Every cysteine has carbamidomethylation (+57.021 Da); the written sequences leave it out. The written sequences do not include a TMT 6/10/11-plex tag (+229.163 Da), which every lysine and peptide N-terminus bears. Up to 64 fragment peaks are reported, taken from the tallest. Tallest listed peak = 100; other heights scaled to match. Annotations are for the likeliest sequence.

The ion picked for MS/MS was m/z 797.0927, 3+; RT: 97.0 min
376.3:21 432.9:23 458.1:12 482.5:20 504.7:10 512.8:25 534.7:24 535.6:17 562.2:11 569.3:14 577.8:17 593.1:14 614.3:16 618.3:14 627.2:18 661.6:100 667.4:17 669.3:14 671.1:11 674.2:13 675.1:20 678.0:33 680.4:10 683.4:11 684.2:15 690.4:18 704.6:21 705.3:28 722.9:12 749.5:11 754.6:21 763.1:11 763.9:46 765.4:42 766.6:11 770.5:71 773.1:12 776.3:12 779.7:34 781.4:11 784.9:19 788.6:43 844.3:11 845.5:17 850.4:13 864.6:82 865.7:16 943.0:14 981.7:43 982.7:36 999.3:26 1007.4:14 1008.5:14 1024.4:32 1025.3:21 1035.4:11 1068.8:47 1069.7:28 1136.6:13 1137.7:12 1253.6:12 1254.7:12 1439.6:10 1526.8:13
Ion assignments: 376.3: y1+ +K | 593.1: y3+ +GC | 680.4: y4+ +S | 864.6: y6+ +PS | 1024.4: y7+ +C | 512.8: y7++ | 661.6: y10++ +PSL | 705.3: y11++ +S | 667.4: b4+ | 781.4: b5+ +N | 981.7: b7+ +TV | 1068.8: b8+ +S | 627.2: b10++ +PS | 683.4: b11++ +L | 749.5: y5-H2O+ | 754.6: y12++ or b12-H2O++ | 865.7: y6+ 13C | 1025.3: y7+ 13C | 1069.7: b8+ 13C
Peptide call: QPVINTVSPSLCPSSGCK (confident, 99%)
Explained intensity: 39%
Backbone bonds with an ion: 10 of 17
Organism: Paratrimastix pyriformis

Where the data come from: Sample: Paratrimastix pyriformis. Sample details: material: cells; tmt channels: differential centrifugation subcellular fractions (LOPIT). Enzyme: trypsin. Spectra were recorded on Orbitrap Fusion using CID fragmentation. Expect fragment mass errors of up to 0.5 m/z.